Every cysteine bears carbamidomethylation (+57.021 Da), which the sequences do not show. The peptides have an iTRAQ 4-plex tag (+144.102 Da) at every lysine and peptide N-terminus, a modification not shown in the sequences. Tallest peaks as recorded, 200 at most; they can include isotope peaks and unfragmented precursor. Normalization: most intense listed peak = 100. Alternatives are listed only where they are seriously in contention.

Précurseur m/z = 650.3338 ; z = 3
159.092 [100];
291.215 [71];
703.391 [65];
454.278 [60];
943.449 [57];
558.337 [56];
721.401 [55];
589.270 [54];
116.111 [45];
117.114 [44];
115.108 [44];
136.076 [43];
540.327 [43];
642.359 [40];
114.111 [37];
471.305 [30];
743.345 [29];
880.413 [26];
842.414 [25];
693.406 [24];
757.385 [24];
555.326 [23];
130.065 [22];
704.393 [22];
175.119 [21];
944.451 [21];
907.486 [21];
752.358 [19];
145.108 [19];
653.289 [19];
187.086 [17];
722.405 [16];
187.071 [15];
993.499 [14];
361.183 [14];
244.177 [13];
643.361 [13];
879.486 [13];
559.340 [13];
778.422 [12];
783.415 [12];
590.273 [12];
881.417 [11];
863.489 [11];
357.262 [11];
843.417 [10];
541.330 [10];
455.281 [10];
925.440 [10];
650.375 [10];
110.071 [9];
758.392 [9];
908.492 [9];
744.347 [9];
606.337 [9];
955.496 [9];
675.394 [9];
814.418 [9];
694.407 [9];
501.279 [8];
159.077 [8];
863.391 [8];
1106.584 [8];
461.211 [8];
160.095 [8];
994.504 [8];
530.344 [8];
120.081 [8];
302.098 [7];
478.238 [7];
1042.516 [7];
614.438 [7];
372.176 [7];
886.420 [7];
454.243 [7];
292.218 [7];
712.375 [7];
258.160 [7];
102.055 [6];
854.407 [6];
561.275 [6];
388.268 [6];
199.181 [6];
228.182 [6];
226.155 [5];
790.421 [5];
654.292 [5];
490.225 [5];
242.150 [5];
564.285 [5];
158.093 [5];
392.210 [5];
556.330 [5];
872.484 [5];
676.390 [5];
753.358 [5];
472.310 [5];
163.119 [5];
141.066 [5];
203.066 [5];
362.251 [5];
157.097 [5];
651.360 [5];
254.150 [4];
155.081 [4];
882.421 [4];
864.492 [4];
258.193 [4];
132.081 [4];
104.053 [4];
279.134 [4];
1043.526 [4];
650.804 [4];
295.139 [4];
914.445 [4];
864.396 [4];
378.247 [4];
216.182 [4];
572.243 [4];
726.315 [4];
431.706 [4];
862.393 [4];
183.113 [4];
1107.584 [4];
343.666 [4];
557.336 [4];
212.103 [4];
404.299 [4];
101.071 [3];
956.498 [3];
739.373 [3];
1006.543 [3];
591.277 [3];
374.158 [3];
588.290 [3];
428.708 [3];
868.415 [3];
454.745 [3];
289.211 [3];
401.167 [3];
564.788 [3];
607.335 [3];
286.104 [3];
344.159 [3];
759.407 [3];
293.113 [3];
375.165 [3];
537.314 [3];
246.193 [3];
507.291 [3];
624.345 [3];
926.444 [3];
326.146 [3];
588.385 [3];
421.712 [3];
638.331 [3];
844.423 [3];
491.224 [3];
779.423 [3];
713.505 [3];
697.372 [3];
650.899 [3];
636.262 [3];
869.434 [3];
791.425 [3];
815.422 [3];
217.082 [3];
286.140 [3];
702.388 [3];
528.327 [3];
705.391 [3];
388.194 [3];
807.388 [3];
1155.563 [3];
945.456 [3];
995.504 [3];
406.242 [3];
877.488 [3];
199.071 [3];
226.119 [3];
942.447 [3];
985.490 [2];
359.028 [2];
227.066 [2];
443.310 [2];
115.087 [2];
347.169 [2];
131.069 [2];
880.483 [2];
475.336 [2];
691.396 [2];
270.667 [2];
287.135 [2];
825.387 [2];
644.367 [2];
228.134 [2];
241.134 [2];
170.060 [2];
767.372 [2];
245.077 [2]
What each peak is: 291.215 = y1 +K | 454.278 = y2 +Y | 555.326 = y3 +T | 642.359 = y4 +S | 757.385 = y5 +D | 886.420 = y6 +E | 943.449 = y7 +G | 1042.516 = y8 +V | 244.177 = b1 +V | 357.262 = b2 +L | 471.305 = b3 +N | 558.337 = b4 +S | 721.401 = b5 +Y | 907.486 = b6 +W | 1006.543 = b7 +V | 537.314 = y3-H2O | 624.345 = y4-H2O | 739.373 = y5-H2O | 868.415 = y6-H2O | 925.440 = y7-H2O | 540.327 = b4-H2O | 703.391 = b5-H2O | 216.182 = a1 | 443.310 = a3 | 530.344 = a4 | 693.406 = a5 | 879.486 = a6 | 157.097 = internal-VG | 159.077 = internal-GE-CO | 187.071 = internal-GE | 203.066 = internal-DS | 217.082 = internal-ED-CO | 227.066 = internal-ED-H2O | 228.134 = internal-LN | 245.077 = internal-ED | 286.140 = internal-VGE | 302.098 = internal-GED | 401.167 = internal-VGED | 102.055 = imm(E) | 136.076 = imm(Y) | 159.092 = imm(W) | 145.108 = intact tag | 114.111 = reporter | 115.108 = reporter | 116.111 = reporter | 117.114 = reporter | 160.095 = imm(W) 13C | 292.218 = y1 13C | 455.281 = y2 13C | 472.310 = b3 13C | 541.330 = b4-H2O 13C | 556.330 = y3 13C | 557.336 = y3 13C2 | 559.340 = b4 13C | 643.361 = y4 13C | 644.367 = y4 13C2 | 694.407 = a5 13C | 704.393 = b5-H2O 13C | 705.391 = b5-H2O 13C2 | 722.405 = b5 13C | 758.392 = y5 13C | 880.483 = a6 13C | 908.492 = b6 13C | 926.444 = y7-H2O 13C | 944.451 = y7 13C | 945.456 = y7 13C2 | 1043.526 = y8 13C
Peptide: VLNSYWVGEDSTYK
Assignment confidence: 0.99
PTMs: only the fixed ones
Molecular formula: C84[13C]6H133N19[15N]2O27
Theoretical neutral mass: 1947.9822 Da
Precursor error: -1.3 ppm
Backbone bonds with an ion: 13 of 13
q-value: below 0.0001
Taxon: Mus musculus
Precursor neutral mass: 1947.980 Da
Residues whose order the peaks leave open: none

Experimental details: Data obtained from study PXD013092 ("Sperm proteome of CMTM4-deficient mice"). This sample is of Mus musculus origin. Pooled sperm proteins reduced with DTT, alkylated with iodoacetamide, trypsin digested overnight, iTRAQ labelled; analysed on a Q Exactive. Proteolysis was carried out with trypsin. The spectra were recorded on Q Exactive.